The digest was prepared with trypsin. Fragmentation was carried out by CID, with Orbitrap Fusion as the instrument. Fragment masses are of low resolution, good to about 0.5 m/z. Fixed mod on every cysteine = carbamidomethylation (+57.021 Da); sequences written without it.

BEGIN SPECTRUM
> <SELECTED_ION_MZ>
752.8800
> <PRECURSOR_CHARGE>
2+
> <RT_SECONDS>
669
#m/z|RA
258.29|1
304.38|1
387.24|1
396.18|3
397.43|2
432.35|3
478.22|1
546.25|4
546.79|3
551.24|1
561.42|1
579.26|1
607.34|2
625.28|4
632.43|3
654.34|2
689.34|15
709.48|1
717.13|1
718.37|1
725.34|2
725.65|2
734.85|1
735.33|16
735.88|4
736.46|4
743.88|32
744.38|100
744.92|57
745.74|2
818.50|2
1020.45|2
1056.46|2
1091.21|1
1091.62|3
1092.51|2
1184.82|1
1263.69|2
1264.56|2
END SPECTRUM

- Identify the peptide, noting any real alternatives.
  - QIGDATTEKEKER [0.99]

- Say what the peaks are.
  432.35  y3
689.34  y5
818.50  y6
1020.45  y8
1091.62  y9
546.25  y9++
1263.69  y11
632.43  y11++
396.18  b4-H2O
1056.46  b10-NH3
743.88  precursor-H2O++
1092.51  y9 iso1
1264.56  y11 iso1

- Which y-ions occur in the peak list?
  y3, y5, y6, y8, y9 and y11.